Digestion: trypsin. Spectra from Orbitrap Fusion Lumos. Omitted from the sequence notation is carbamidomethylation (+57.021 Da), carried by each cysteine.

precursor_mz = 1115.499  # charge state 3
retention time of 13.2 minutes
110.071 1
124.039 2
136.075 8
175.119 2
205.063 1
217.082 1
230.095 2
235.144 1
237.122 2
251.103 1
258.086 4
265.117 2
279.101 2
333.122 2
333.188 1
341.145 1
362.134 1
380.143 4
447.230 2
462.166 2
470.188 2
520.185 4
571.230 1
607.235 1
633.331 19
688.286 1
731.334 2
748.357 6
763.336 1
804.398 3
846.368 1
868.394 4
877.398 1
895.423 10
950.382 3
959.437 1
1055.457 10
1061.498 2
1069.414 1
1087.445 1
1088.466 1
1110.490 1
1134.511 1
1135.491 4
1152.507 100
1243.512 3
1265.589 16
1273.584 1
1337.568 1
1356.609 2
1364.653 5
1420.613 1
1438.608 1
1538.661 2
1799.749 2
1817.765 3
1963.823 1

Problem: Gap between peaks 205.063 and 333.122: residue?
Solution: Subtraction gives 128.059, which matches the residue mass of glutamine (Q) (128.059).

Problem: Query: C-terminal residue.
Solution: Arginine, symbol R.

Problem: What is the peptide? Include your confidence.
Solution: {"GM(+15.99)QELGVHPDQETYTDYVIPCFDSVNSAR": "99%"}

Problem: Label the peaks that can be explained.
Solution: 1152.51 = y10+ | 633.33 = y6+ | 1265.59 = y11+ | 1055.46 = y9+ | 895.42 = y8+ | 136.08 = imm. Y | 748.36 = y7+ | 1364.65 = y12+ | 868.39 = b8+ | 380.14 = internal-YTD | 1135.49 = y10-NH3+ | 520.19 = internal-PCFD | 1817.77 = b16+ | 804.40 = b8-CH4SO+ | 1799.75 = b16-H2O+ | 175.12 = y1+ | 333.12 = b3+ | 447.23 = y4+ | 237.12 = internal-TY-CO | 265.12 = internal-TY | 462.17 = b4+ | 731.33 = b7+ | 470.19 = internal-PDQE | 205.06 = b2+ | 333.19 = y3+ | 1273.58 = b12-CH4SO+ | 362.13 = internal-YTD-H2O | 1438.61 = b13+ | 341.15 = internal-PDQ | 1337.57 = b12+ | 110.07 = imm. H | 217.08 = internal-TD | 1420.61 = b13-H2O+

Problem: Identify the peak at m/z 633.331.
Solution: m/z 633.331 represents y6+, namely the last 6 residues (SVNSAR), charge 1+.

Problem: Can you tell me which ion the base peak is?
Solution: The identity of the m/z 1152.507 peak is y10+: the last 10 residues (PCFDSVNSAR), charge 1+.